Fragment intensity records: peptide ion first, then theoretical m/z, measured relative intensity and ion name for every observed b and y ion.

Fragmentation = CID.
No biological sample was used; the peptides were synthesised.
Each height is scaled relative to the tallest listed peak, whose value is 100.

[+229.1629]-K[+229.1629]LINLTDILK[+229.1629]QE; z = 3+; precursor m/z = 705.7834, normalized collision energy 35
294.2177; 5 b1++,
350.7597; 8 b2++,
407.3018; 11 b3++,
464.3232; 17 b4++,
520.8652; 16 b5++,
571.3891; 16 b6++,
587.4281; 3 b1,
628.9026; 100 b7++,
633.3769; 23 y3,
685.4446; 36 b8++,
741.9866; 16 b9++,
746.4610; 19 y4,
813.5963; 2 b3,
859.5450; 18 y5,
920.6156; 16 b10++,
927.6392; 2 b4,
974.5720; 11 y6,
1040.7233; 2 b5,
1075.6196; 9 y7,
1188.7037; 2 y8,
1256.7979; 2 b7,
1302.7467; 4 y9

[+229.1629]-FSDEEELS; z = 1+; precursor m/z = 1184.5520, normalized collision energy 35
377.2386; 3 b1,
464.2707; 4 b2,
579.2976; 39 b3,
708.3402; 16 b4,
837.3828; 32 b5,
966.4254; 100 b6,
1079.5094; 98 b7

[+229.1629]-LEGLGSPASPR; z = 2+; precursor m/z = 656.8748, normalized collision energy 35
272.1717; 11 y2,
307.6665; 2 y6++,
343.2543; 39 b1,
359.2037; 4 y3,
430.2408; 2 y4,
472.2969; 68 b2,
527.2936; 32 y5,
529.3184; 33 b3,
614.3256; 28 y6,
642.4024; 51 b4,
671.3471; 43 y7,
699.4238; 26 b5,
784.4312; 14 y8,
786.4559; 70 b6,
841.4526; 100 y9,
883.5087; 2 b7,
954.5458; 30 b8,
970.4952; 72 y10,
1041.5778; 47 b9,
1138.6306; 11 b10

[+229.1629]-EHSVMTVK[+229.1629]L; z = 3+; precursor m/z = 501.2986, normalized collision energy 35
292.1555; 3 b3++,
341.6897; 10 b4++,
345.2416; 2 y4++,
407.2100; 6 b5++,
410.7618; 3 y5++,
457.7338; 100 b6++,
489.3598; 23 y2,
583.3038; 2 b3,
588.4282; 6 y3,
682.3721; 4 b4,
689.4759; 9 y4,
813.4127; 1 b5,
820.5164; 5 y5

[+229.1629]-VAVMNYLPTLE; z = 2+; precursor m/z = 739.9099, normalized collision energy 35
261.1445; 4 y2,
400.2757; 2 b2,
459.2449; 60 y4,
499.3441; 4 b3,
572.3290; 11 y5,
630.3846; 4 b4,
849.4352; 4 y7,
907.4909; 14 b6,
980.4758; 4 y8,
1020.5750; 100 b7,
1218.6754; 4 b9

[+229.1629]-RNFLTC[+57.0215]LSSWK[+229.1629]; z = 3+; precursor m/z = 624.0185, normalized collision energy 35
188.6415; 1 y1++,
250.6608; 2 b2++,
281.6812; 1 y2++,
324.1950; 3 b3++,
376.2757; 50 y1,
380.7370; 7 b4++,
386.2713; 3 b1,
431.2608; 9 b5++,
500.3142; 3 b2,
505.2705; 2 y6++,
511.2762; 100 b6++,
555.7944; 5 y7++,
562.3550; 55 y2,
567.8182; 35 b7++,
611.3342; 59 b8++,
612.3364; 44 y8++,
647.3827; 5 b3,
649.3871; 54 y3,
654.8502; 29 b9++,
685.8706; 2 y9++,
736.4191; 87 y4,
742.8921; 9 y10++,
747.8899; 19 b10++,
760.4667; 8 b4,
849.5032; 28 y5,
861.5144; 5 b5,
1009.5338; 6 y6,
1021.5450; 4 b6,
1110.5815; 3 y7,
1134.6292; 5 b7,
1221.6611; 2 b8,
1308.6931; 2 b9

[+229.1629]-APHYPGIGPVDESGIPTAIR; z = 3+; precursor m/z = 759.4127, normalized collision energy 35
268.1631; 7 b3++,
288.2030; 6 y2,
301.2073; 5 b1,
349.6948; 8 b4++,
359.2401; 7 y3,
398.2601; 6 b2,
426.7319; 22 b6++,
460.2878; 4 y4,
472.2640; 5 y9++,
483.2740; 32 b7++,
511.7847; 29 b8++,
529.7775; 3 y10++,
535.3190; 22 b3,
557.3406; 52 y5,
560.3110; 7 b9++,
579.3117; 5 y11++,
609.8453; 24 b10++,
627.8381; 18 y12++,
656.3488; 19 y13++,
667.3588; 34 b11++,
670.4246; 19 y6,
698.3823; 71 b4,
712.8908; 8 y14++,
727.4461; 66 y7,
731.8801; 44 b12++,
741.4016; 57 y15++,
775.3961; 9 b13++,
789.9279; 100 y16++,
795.4351; 12 b5,
803.9068; 19 b14++,
814.4781; 33 y8,
852.4565; 3 b6,
860.4488; 31 b15++,
871.4596; 21 y17++,
908.9752; 3 b16++,
939.9891; 5 y18++,
943.5208; 12 y9,
959.4990; 27 b17++,
965.5406; 25 b7,
988.5154; 6 y19++,
995.0176; 6 b18++,
1022.5621; 19 b8,
1051.5596; 19 b19++,
1058.5476; 40 y10,
1218.6832; 8 b10,
1254.6688; 14 y12,
1311.6903; 14 y13,
1578.8486; 1 y16